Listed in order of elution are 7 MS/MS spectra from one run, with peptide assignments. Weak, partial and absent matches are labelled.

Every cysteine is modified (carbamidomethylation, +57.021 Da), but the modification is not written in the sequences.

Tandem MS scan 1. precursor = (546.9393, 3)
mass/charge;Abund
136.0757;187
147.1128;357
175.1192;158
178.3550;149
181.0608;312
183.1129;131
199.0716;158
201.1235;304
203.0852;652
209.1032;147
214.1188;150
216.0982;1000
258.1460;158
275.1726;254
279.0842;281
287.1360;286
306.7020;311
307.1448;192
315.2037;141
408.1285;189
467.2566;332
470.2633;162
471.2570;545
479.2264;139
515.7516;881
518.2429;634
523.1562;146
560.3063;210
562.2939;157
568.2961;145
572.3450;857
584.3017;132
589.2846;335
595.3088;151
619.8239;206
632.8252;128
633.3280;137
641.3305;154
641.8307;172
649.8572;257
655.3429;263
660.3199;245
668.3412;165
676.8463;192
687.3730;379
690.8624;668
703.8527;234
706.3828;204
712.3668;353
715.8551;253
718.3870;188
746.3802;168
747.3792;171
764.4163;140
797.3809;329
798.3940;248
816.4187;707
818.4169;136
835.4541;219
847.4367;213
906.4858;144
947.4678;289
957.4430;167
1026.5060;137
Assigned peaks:
y1+	147.11
y2+	307.14
y4+	518.24
y5+	589.28
y6+	660.32
y7+	797.38
y11++	641.33
y12++	676.85
y13++	712.37
b2+	216.10
b3+	287.14
y11-NH3++	632.83
y12-NH3++	668.34
y13-NH3++	703.85
b2-NH3+	199.07
internal AAA	214.12
y11-NH3++ M+1	633.33
y11++ M+1	641.83
Suggested sequence: SQAAALEK[+43.0058]HAAPNCK (70%)

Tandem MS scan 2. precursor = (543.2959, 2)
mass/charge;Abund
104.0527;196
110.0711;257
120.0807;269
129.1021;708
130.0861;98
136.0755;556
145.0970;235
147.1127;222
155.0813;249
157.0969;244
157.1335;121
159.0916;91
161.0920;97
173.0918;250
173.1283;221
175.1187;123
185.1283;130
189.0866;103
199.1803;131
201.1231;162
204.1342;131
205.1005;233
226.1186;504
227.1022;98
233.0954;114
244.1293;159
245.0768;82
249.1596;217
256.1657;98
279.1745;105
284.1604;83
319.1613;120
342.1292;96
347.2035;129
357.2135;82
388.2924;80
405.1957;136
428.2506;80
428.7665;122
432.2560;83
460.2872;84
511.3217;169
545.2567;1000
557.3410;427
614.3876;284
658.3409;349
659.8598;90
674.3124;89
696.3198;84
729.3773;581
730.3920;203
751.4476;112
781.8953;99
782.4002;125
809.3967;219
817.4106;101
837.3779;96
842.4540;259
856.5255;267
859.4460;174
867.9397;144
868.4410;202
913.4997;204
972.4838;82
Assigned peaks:
y1+	147.11
y2+	204.13
y3+	319.16
y5+	545.26
y6+	658.34
y7+	729.38
y8+	842.45
y9+	913.50
b2+	173.09
b3+	244.13
b4+	357.21
b5+	428.25
y1-H2O+	129.10
y1-NH3+	130.09
b2-H2O+	155.08
b3-H2O+	226.12
a2+	145.10
internal ALA	256.17
internal PED	342.13
Suggested sequence: ATALALPEDGK (99%)
Elemental formula: C47H80N12O17 | Calculated monoisotopic mass: 1084.5764 Da | Precursor mass error: +0.7 ppm

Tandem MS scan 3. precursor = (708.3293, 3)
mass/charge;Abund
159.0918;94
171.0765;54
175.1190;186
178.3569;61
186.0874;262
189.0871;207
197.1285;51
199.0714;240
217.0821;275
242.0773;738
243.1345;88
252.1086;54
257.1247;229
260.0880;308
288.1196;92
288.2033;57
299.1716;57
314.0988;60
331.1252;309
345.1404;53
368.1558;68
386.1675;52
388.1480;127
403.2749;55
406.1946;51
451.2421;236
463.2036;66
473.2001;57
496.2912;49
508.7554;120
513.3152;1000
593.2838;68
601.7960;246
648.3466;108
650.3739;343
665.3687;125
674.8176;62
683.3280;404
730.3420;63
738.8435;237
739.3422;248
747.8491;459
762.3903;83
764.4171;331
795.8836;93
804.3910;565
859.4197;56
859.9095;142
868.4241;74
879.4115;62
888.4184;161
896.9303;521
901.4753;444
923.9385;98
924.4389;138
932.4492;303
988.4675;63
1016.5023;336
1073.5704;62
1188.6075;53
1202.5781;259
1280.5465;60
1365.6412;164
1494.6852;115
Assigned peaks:
y1+	175.12
y2+	288.20
y4+	513.32
y5+	650.37
y6+	764.42
y7+	901.48
y7++	451.24
y8+	1016.50
y8++	508.76
y9+	1202.58
y9++	601.80
y10+	1365.64
y10++	683.33
y11+	1494.69
y11++	747.85
y12++	804.39
y13++	868.42
y14++	896.93
y15++	932.45
b2+	260.09
b3+	331.13
b4+	388.15
y4-NH3+	496.29
y9-NH3++	593.28
y10-NH3++	674.82
y11-H2O++	738.84
y11-NH3++	739.34
y12-NH3++	795.88
y13-H2O++	859.42
y13-NH3++	859.91
y14-NH3++	888.42
y15-NH3++	923.94
b2-H2O+	242.08
internal GQ	186.09
internal IE	243.13
internal HN	252.11
internal AGQ	257.12
internal GQI	299.17
internal EAGQ	386.17
internal IEY	406.19
immonium W	159.09
y15-NH3++ M+1	924.44
Suggested sequence: [+43.0058]-SEAGQIEYWDHNHPQLR (90%)
Elemental formula: C92H131N29O30 | Calculated monoisotopic mass: 2121.9617 Da | Precursor mass error: +2.1 ppm

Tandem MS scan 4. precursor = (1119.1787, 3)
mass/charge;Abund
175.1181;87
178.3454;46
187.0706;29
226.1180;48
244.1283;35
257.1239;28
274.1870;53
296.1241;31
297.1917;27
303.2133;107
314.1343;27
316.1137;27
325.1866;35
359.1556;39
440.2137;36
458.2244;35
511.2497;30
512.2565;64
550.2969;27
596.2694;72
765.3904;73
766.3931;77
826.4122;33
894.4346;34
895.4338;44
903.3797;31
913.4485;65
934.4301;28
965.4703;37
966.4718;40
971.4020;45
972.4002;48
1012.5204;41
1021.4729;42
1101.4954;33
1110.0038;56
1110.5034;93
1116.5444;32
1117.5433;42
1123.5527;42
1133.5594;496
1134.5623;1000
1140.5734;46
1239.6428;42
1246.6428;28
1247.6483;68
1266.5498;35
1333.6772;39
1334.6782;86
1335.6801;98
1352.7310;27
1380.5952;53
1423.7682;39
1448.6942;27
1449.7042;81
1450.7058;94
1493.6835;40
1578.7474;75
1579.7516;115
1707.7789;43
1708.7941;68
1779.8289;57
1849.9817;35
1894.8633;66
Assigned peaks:
y4+	512.26
y8+	826.41
y9+	913.45
y10+	1012.52
y11+	1140.57
y12+	1239.64
y13+	1352.73
y14+	1423.77
y18+	1849.98
y2-NH3+	244.13
y9-H2O+	895.43
y11-NH3+	1123.55
Suggested sequence: SSMGESESTDETYTPESIALVQVSGTGVHNNK at M+1 (90%)
Elemental formula: C138H220N38O57S | Calculated monoisotopic mass: 3353.5205 Da

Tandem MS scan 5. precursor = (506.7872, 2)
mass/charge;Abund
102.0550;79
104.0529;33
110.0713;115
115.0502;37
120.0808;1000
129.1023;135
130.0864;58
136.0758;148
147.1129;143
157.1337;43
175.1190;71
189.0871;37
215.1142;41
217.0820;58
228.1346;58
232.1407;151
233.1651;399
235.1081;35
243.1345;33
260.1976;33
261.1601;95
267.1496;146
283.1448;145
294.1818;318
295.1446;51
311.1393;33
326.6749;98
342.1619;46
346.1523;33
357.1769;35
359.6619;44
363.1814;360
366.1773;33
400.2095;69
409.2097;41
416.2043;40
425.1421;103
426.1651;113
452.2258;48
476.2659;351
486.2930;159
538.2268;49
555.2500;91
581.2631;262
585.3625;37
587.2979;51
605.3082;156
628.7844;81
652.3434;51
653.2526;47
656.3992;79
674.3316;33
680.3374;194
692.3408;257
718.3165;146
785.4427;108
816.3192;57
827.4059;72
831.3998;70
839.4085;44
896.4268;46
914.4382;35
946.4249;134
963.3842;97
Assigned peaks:
y1+	147.11
y2+	260.20
y4+	486.29
y5+	585.36
y6+	656.40
y7+	785.44
b1+	115.05
b2+	228.13
b3+	357.18
y1-H2O+	129.10
y1-NH3+	130.09
immonium E	102.06
Suggested sequence: [+43.0058]-AIEAVPELK (40%)

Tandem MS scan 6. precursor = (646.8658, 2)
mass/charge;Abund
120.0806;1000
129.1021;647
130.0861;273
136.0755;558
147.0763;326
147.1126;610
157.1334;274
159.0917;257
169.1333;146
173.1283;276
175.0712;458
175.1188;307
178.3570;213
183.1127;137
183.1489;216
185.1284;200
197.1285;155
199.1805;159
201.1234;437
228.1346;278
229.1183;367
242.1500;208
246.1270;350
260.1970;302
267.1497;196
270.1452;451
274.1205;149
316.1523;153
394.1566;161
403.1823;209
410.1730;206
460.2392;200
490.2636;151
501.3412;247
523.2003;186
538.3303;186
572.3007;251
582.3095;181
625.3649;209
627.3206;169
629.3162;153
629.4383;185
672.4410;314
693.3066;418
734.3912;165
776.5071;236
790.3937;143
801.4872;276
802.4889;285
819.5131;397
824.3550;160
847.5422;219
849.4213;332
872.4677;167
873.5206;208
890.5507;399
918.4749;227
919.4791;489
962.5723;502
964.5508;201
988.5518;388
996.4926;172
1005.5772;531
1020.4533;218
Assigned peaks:
y1+	147.11
y2+	260.20
y4+	501.34
y5+	672.44
y6+	819.51
y7+	890.55
y8+	1005.58
b2+	175.07
b4+	403.18
y1-H2O+	129.10
y1-NH3+	130.09
y6-NH3+	802.49
y7-NH3+	873.52
y8-NH3+	988.55
b3-H2O+	270.15
a2+	147.08
internal SLD	316.15
immonium F	120.08
Suggested sequence: SSLDAFK[+43.0058]QILK (90%)
Elemental formula: C58H97N15O18 | Calculated monoisotopic mass: 1291.7136 Da | Precursor mass error: +2.7 ppm

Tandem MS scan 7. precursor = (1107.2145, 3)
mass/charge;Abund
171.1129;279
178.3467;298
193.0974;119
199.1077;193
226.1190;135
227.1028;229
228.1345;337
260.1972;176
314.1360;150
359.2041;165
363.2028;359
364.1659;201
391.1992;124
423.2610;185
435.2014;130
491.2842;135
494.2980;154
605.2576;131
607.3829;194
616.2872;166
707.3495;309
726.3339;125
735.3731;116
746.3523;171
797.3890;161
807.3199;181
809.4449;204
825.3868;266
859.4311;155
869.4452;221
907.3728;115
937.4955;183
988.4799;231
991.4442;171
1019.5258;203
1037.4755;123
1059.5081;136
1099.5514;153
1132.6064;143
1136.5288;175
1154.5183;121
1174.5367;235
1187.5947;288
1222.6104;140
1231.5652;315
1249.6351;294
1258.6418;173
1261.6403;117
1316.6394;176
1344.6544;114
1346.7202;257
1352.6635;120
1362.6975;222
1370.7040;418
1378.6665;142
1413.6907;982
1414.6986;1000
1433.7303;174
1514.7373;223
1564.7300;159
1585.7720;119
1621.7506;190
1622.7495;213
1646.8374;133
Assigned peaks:
y2+	260.20
y3+	423.26
y4+	494.30
y5+	607.38
y7+	809.44
y8+	937.50
y10+	1187.59
y11+	1316.64
y12+	1413.69
y12++	707.35
y13+	1514.74
y14+	1585.77
b2+	171.11
b3+	228.13
b4+	391.20
b8+	825.39
b10+	1037.48
b11+	1136.53
b13+	1378.67
b15+	1564.73
b16+	1621.75
y16-H2O++	869.45
a4+	363.20
internal TP	199.11
internal PE	227.10
internal PES	314.14
internal PEAH	435.20
internal PESYQ	605.26
y12+ M+1	1414.70
b16+ M+1	1622.75
Suggested sequence: VAGYPEAHPDVIEADGLATPESYQSDLAYLK (90%)
Elemental formula: C149H223N35O51 | Calculated monoisotopic mass: 3318.5932 Da | Precursor mass error: +8.6 ppm

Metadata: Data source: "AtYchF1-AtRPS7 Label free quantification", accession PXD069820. organism=Arabidopsis thaliana. Experimental condition: material: whole seedlings; time: 11 days old. The digestion used trypsin. The spectra come from Orbitrap Fusion Lumos, and fragmentation was by HCD.